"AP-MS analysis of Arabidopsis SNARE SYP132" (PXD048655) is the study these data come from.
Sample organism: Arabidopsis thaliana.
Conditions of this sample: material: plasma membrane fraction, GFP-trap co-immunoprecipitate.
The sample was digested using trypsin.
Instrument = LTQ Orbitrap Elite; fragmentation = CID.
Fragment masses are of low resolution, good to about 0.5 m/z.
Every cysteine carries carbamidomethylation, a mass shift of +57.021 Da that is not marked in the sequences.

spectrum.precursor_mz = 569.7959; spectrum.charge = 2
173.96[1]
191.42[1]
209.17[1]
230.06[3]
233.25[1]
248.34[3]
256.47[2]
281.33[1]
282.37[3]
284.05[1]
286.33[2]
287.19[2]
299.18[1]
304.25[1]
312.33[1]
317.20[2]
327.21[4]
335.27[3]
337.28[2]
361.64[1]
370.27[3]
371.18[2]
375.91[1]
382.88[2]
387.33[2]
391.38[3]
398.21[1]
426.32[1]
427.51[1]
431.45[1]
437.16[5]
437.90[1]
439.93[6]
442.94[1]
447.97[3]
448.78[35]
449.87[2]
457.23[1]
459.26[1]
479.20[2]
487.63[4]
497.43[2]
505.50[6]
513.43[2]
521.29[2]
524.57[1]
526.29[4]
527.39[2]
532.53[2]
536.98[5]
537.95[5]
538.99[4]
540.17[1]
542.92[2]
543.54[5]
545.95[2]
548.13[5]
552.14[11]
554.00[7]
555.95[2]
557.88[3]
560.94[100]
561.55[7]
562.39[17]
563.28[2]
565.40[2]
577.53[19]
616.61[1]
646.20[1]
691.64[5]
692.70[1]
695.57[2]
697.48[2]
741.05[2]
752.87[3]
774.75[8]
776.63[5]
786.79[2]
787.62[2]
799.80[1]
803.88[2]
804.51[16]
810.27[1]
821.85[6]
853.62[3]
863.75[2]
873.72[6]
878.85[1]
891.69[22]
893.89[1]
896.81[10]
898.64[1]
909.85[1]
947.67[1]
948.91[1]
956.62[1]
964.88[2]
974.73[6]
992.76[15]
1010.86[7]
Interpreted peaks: 248.34: y_2, 335.27: y_3, 562.39: y_5, 774.75: y_7, 577.53: b_5, 691.64: b_6, 804.51: b_7, 891.69: b_8, 992.76: b_9, 873.72: b_8-H2O, 974.73: b_9-H2O, 776.63: a_7, 560.94: parent-H2O^2, 563.28: y_5+i, 692.70: b_6+i
Likeliest peptide: (pyro)-QPRPDNLSTK (0.98)
Mods: cyclisation to pyroglutamate on the N-terminus
Molecular formula: C48H79N15O17
Calculated mass: 1137.5778 Da
Cleavages seen: 6 of 9
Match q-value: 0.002
Measured neutral mass: 1137.577 Da